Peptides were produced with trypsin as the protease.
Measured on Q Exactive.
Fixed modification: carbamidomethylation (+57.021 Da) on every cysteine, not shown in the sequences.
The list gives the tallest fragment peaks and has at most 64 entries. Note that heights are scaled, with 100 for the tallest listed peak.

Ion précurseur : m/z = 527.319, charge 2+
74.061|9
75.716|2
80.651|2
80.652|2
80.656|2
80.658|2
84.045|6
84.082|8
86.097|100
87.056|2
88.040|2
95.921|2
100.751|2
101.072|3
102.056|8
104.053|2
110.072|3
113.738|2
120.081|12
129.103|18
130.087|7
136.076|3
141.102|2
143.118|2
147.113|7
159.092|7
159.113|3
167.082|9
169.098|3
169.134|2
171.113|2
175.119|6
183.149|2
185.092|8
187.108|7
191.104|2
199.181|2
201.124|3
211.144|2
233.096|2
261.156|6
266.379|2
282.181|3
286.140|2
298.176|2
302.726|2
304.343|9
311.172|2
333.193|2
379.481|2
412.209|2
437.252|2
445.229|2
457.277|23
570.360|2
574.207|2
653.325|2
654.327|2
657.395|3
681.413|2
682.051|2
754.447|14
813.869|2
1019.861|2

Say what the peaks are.
mz,ion
147.11,y1
261.16,y2
457.28,y4
570.36,y5
657.40,y6
754.45,y7
187.11,b2
129.10,y1-H2O
130.09,y1-NH3
169.10,b2-H2O
282.18,b3-H2O
159.11,a2
167.08,PS-H2O internal
183.15,LP-CO internal
185.09,PS internal
201.12,SL internal
211.14,LP internal
298.18,SLP internal
311.17,PVN internal
84.08,immonium K-NH3
86.10,immonium L/I
87.06,immonium N

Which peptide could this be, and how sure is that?
VSLPSIPVNK (0.99)

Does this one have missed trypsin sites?
Zero missed sites.